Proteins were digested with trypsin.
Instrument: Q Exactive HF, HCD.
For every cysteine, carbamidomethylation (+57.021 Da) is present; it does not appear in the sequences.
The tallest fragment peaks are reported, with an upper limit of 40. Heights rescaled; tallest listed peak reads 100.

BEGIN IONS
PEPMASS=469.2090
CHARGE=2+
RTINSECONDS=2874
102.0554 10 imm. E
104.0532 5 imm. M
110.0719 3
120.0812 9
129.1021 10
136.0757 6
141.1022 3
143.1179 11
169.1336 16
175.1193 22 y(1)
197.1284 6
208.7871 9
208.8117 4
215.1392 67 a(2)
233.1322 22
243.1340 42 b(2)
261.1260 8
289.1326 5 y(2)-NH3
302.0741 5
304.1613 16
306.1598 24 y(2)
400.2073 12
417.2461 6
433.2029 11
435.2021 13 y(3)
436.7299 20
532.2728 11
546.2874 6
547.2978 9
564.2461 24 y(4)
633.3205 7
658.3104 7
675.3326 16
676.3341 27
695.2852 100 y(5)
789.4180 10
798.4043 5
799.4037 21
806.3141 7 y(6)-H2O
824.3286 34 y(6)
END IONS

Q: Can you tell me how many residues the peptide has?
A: 7 residues long.

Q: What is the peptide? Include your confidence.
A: LEMEEMR - 99%

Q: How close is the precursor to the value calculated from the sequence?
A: The calculated m/z comes out at 469.2095, for an error of -1.1 ppm.